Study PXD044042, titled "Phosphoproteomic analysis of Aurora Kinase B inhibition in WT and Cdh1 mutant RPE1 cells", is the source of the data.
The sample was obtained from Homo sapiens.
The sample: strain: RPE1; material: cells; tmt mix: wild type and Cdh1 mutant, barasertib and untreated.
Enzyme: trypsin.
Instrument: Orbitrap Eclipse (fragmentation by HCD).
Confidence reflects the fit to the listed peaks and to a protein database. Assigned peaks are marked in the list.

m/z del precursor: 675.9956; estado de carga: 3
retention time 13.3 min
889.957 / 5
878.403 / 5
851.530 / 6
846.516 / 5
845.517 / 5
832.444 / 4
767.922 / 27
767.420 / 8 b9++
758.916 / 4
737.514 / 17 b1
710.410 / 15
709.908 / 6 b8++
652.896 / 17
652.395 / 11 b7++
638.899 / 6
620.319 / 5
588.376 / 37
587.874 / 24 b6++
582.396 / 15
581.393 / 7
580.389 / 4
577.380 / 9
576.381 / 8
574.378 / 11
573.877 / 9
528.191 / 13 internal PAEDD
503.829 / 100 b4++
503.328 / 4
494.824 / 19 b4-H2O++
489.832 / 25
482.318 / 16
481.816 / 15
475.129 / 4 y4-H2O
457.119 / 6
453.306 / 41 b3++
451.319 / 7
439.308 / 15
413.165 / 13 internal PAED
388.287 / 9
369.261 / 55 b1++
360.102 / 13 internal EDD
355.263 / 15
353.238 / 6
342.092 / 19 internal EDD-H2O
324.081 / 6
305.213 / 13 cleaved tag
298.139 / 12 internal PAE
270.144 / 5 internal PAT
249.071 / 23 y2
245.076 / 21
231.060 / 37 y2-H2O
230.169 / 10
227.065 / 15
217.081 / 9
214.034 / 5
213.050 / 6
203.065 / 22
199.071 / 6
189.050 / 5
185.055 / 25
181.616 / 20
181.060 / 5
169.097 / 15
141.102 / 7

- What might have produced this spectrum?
  (tmtpro)-K(tmtpro)PATPAEDDEDDD
Est. probability: 0.99

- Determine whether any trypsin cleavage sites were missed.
  There are none.

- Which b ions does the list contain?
  b1, b3, b4, b6, b7, b8 and b9.

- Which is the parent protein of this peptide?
  Elongation factor 1-delta (EEF1D, P29692), residues 144 to 156.

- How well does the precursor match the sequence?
  The calculated m/z is 675.9963, so the error is -1.1 ppm.